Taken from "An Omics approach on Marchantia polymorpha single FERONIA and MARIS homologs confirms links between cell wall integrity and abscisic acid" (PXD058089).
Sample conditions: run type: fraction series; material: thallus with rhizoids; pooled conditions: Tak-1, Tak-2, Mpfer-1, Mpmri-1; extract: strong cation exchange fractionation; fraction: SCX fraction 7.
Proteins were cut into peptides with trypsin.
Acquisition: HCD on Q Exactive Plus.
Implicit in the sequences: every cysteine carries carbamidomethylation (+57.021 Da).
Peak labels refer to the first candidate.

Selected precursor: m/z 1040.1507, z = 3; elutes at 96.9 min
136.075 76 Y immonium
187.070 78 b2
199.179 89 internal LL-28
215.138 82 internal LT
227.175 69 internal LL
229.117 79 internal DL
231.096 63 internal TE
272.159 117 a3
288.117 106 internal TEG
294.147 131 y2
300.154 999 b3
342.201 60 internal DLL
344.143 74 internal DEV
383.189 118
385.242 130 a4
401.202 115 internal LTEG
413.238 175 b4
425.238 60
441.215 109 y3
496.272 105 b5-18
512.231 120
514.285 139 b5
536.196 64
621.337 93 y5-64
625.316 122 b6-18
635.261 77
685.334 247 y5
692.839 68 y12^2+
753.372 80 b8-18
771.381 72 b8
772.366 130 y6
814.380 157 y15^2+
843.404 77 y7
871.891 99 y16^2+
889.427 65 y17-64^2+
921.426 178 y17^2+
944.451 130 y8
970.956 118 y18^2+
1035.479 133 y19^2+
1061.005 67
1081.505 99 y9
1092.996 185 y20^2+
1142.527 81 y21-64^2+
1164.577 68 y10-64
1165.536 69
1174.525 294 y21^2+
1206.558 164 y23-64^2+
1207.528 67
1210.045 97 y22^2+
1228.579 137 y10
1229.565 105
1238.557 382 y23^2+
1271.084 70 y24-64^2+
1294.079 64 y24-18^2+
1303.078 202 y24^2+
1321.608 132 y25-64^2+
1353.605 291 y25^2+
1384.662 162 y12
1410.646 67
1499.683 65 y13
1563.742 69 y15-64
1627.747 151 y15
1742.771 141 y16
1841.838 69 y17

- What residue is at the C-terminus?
  It is lysine (K).

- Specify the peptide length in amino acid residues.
  29 amino acid residues.

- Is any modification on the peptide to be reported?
  Yes, namely oxidation on M28.

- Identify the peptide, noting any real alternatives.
  #1 ADLLTEGAYDEVVDGADGVFHTASPFFM[Oxidation]K: 0.99

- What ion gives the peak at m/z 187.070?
  That peak, m/z 187.070, is b2: the first 2 residues (AD), charge 1+.

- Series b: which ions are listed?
  b2, b3, b4, b5 and b8.

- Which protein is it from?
  NAD-dependent epimerase/dehydratase domain-containing protein (AXG93_402s1490, A0A176WF21), residues 64 to 92.